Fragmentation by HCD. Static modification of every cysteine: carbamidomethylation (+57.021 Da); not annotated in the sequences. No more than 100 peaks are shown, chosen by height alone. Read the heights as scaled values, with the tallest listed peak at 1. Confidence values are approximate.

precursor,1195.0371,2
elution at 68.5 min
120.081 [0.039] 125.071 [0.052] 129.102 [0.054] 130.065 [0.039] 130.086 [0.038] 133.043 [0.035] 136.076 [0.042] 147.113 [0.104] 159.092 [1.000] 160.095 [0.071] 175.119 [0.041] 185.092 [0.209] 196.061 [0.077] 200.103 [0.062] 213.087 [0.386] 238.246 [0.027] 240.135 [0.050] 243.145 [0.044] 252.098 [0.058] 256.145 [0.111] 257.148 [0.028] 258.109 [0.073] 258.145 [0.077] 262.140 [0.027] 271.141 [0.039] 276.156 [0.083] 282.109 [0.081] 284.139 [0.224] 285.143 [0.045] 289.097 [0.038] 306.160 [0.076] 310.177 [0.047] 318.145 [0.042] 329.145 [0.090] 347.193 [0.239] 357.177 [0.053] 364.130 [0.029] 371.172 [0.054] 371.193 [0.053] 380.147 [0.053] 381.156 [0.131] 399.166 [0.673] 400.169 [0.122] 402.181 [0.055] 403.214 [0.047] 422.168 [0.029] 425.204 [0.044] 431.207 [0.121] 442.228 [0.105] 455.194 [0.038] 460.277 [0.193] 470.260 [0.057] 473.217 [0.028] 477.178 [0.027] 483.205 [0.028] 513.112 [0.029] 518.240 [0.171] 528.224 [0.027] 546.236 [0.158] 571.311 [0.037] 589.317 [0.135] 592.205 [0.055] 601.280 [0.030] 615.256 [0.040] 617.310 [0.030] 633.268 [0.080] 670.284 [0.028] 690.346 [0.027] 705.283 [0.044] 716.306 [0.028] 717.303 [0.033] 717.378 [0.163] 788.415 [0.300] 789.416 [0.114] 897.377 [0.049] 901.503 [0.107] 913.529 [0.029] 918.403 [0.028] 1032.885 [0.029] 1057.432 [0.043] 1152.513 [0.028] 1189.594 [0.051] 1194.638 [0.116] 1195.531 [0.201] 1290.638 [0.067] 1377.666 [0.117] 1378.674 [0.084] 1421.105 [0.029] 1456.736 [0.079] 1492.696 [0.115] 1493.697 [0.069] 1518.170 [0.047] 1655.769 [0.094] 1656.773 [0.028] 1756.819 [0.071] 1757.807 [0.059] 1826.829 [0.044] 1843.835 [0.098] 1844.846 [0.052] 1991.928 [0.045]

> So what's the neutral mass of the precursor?
2388.060 Da [(m/z − 1.00728) × 2].

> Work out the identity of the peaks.
147.113 -> y1 +K, 276.156 -> y2 +E, 347.193 -> y3 +A, 460.277 -> y4 +I, 589.317 -> y5 +E, 717.378 -> y6 +Q, 788.415 -> y7 +A, 901.503 -> y8 +I, 1189.594 -> y10 +CQ, 1290.638 -> y11 +T, 1377.666 -> y12 +S, 1492.696 -> y13 +D, 1655.769 -> y14 +Y, 1756.819 -> y15 +T, 1843.835 -> y16 +S, 213.087 -> b2 +DP, 399.166 -> b3 +W, 546.236 -> b4 +F, 633.268 -> b5 +S, 897.377 -> b7 +TY, 129.102 -> y1-H2O, 130.086 -> y1-NH3, 258.145 -> y2-H2O, 571.311 -> y5-H2O, 1826.829 -> y16-NH3, 381.156 -> b3-H2O, 528.224 -> b4-H2O, 615.256 -> b5-H2O, 716.306 -> b6-H2O, 185.092 -> a2, 371.172 -> a3, 518.240 -> a4, 200.103 -> internal-AQ, 256.145 -> internal-PW-CO, 258.109 -> internal-QE, 284.139 -> internal-PW, 289.097 -> internal-CQ, 329.145 -> internal-AQE, 371.193 -> internal-QEI, 380.147 -> internal-TYD, 402.181 -> internal-CQI, 431.207 -> internal-PWF, 442.228 -> internal-IAQE, 473.217 -> internal-CQIA, 477.178 -> internal-STCQ, 120.081 -> immonium F, 133.043 -> immonium C(cam), 136.076 -> immonium Y, 159.092 -> immonium W, 160.095 -> immonium W+i, 257.148 -> internal-PW-CO+i, 285.143 -> internal-PW+i, 400.169 -> b3+i, 789.416 -> y7+i, 1378.674 -> y12+i, 1493.697 -> y13+i, 1656.773 -> y14+i, 1757.807 -> y15+i, 1844.846 -> y16+i

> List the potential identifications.
1. DPWFSTYDSTCQIAQEIAEK (high, 99%)

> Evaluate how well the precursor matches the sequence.
The calculated m/z comes out at 1195.0363, for an error of +0.7 ppm.

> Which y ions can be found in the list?
y1, y2, y3, y4, y5, y6, y7, y8, y10, y11, y12, y13, y14, y15 and y16.